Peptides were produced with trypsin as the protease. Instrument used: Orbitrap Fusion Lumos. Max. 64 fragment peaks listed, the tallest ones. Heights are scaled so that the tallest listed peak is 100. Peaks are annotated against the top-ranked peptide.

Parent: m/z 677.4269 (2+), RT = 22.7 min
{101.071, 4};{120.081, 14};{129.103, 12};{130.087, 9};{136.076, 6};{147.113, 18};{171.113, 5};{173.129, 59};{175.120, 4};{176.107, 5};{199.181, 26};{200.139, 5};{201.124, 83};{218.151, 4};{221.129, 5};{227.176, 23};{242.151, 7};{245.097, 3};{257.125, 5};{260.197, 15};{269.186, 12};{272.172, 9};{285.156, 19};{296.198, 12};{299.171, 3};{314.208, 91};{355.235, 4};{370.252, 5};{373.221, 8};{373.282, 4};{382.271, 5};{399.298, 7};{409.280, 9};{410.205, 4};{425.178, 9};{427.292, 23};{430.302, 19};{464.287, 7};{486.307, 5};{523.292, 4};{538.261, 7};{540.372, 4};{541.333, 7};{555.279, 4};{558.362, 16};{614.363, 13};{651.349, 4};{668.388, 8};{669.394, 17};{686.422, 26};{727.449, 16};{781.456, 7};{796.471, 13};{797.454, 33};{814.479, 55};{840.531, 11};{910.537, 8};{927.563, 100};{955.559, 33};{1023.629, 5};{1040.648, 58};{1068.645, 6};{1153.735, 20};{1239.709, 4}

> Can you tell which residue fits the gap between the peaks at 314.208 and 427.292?
The spacing of 113.084 matches leucine or isoleucine (L/I), whose residue mass is 113.084.

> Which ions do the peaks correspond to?
y1 +K = 147.113, y2 +L = 260.197, y3 +L = 373.282, y4 +G = 430.302, y5 +Q = 558.362, y6 +Q = 686.422, y7 +Q = 814.479, y8 +L = 927.563, y8^2 = 464.287, y9 +L = 1040.648, y10 +L = 1153.735, b2 +SL = 201.124, b3 +L = 314.208, b4 +L = 427.292, b5 +L = 540.372, y1-H2O = 129.103, y1-NH3 = 130.087, y5-NH3 = 541.333, y6-NH3 = 669.394, y7-NH3 = 797.454, y8-NH3 = 910.537, y9-NH3 = 1023.629, b3-H2O = 296.198, b4-H2O = 409.280, a2 = 173.129, a4 = 399.298, LL-CO internal = 199.181, LL internal = 227.176, LQ internal = 242.151, QQ internal = 257.125, QGL internal = 299.171, LLQ internal = 355.235, imm. Q = 101.071

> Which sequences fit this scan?
SLLLLQQQGLLK
Posterior probability: 0.99
Could also be: none close
Likely co-fragmented peptide: LGNIDLLQLTPR, charge 2, m/z 676.90; its peaks: b2 = 171.113, y1 = 175.120, y2 = 272.172, b3 = 285.156, y3 = 373.221, y4 = 486.307, y5 = 614.363, y6 = 727.449, y7 = 840.531, y8 = 955.559, y9 = 1068.645, y11 = 1239.709